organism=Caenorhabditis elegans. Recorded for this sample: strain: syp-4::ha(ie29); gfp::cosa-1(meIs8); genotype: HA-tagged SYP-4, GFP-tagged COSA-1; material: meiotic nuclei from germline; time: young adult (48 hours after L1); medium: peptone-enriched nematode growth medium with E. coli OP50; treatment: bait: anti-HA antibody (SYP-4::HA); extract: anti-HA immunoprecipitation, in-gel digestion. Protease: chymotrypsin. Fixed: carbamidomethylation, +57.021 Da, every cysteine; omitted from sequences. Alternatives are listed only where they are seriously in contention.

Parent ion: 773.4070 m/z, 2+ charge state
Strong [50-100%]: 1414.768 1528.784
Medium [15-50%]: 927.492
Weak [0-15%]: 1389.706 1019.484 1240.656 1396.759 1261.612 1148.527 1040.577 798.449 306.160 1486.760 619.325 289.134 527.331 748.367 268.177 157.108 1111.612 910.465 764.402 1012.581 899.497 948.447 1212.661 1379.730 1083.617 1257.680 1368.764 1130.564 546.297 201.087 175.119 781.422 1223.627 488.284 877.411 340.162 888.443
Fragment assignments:
int. EA 201.087
b2-NH3 268.177
y2-NH3 289.134
y2 306.160
b4 527.331
y5 619.325
y6 748.367
precursor-H2O 2+ 764.402
b7-NH3 781.422
b7 798.449
y7 877.411
a8 899.497
b8-NH3 910.465
b8 927.492
y8 948.447
a9 1012.581
y9 1019.484
b9 1040.577
a10 1083.617
b10 1111.612
y10 1148.527
a11 1212.661
b11-NH3 1223.627
b11 1240.656
y11 1261.612
a12 1368.764
b12-NH3 1379.730
y12 1389.706
b12 1396.759
Possible identities: {"RKIEAAEEIAERM": "99%"}
PTMs: none; Calculated mass: 1544.7981 Da; Error: +0.9 ppm; Matched intensity: 51%; From protein: Mitochondrial prohibitin complex protein 1 (phb-1, Q9BKU4); Residues: 242-254; Protein's organism: Caenorhabditis elegans; Precursor neutral mass: 1544.799 Da